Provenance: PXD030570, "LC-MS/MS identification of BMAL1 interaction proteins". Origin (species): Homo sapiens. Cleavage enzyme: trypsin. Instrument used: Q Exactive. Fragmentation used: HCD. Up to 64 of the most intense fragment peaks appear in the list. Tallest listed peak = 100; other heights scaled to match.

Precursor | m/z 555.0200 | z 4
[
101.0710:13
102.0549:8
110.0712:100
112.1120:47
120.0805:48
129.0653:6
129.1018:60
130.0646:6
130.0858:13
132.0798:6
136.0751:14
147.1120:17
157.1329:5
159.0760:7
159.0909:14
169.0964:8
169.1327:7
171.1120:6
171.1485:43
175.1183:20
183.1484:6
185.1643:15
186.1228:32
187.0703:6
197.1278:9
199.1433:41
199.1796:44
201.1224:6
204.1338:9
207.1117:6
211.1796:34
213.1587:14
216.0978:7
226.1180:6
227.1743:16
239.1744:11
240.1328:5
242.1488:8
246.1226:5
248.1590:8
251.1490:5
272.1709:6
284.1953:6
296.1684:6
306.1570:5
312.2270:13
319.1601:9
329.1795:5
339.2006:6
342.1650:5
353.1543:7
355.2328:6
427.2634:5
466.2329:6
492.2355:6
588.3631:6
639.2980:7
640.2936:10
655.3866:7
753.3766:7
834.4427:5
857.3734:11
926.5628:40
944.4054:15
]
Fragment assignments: none
Call: none found